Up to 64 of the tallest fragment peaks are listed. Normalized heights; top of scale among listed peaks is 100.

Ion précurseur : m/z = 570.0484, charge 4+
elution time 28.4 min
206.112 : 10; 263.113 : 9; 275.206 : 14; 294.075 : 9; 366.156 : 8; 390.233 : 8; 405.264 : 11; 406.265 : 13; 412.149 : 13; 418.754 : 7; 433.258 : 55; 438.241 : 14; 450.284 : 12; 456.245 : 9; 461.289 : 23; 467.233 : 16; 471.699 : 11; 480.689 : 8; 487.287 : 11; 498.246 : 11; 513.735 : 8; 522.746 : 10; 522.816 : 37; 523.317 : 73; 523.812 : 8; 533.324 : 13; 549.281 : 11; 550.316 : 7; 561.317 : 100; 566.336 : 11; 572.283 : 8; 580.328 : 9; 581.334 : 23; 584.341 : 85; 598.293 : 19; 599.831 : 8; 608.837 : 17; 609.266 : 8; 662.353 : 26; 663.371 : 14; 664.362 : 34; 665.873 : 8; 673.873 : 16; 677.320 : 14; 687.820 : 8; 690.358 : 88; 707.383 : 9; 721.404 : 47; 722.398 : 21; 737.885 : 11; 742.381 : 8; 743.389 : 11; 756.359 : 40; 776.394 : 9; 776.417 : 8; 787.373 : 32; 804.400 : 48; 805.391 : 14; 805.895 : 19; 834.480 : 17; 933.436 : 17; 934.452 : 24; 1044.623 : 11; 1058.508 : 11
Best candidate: RYIQENEQGDPLIHPPDKK
Conf.: 50%
Other possibilities: RYIQENEQGDPLLHPPDKK (50%)
Neutral mass: 2276.164 Da
Annotated peaks (top candidate): y2 275.206 | y3 390.233 | y4 487.287 | y5 584.341 | y6 721.404 | y7 834.480 | y9 1044.623 | y9^2 522.816 | y10^2 580.328 | y11^2 608.837 | b3 433.258 | b4 561.317 | b5 690.358 | b6 804.400 | b7 933.436 | b7^2 467.233 | y5-18 566.336 | y11-18^2 599.831 | y12-17^2 664.362 | b6-17 787.373 | b8-17^2 522.746 | a3 405.264 | a4 533.324 | PLIH internal 461.289

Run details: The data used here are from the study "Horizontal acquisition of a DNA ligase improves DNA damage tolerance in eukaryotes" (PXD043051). The sample derives from Adineta vaga. Sample conditions: material: whole animal soluble protein extract. Digestion of the proteins employed trypsin. Measured on timsTOF Pro.